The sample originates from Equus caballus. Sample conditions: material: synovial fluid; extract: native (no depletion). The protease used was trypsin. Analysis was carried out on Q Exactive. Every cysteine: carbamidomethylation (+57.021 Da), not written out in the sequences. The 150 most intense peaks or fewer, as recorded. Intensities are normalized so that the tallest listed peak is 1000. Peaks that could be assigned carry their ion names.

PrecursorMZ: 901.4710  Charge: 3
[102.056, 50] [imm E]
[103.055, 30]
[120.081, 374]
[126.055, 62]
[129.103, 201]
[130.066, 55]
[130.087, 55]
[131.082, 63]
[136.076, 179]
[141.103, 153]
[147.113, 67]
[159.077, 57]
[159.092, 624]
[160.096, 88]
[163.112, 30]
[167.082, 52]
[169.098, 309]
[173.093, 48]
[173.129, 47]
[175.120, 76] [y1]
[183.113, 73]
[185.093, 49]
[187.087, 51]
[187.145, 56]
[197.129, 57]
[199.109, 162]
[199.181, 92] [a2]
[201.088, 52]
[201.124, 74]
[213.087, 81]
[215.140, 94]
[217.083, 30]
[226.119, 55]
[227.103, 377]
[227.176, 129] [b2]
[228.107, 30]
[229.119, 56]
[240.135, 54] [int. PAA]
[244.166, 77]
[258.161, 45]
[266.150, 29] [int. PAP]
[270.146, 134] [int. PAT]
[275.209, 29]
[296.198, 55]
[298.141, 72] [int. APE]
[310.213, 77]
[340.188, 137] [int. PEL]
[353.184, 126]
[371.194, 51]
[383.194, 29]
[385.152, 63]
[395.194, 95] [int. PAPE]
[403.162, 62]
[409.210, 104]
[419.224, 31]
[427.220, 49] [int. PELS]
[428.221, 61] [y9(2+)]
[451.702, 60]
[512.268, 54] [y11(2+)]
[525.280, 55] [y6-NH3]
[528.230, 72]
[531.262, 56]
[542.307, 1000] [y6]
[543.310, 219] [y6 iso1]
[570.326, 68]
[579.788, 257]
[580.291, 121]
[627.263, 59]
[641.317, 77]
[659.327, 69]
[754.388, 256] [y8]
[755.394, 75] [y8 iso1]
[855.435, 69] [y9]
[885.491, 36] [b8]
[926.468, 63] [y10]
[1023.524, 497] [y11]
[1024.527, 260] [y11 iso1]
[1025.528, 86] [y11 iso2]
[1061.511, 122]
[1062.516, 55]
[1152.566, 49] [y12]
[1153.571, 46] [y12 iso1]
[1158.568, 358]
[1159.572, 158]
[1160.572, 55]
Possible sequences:
1. LLLSDETLPAPELSAEPATPDPAAGAR, 90%
Elemental formula: C118H192N30O42
Precursor error: +3.7 ppm
Intensity explained: 38%
Bond coverage: 9 of 26
Protein match: Alpha-1-B glycoprotein (A1BG, F6VJR6)
Residues: 304-330
Organism: Equus caballus
Residues the ladder does not order: L3-L8, P9-A15, P20-D21, P22-A26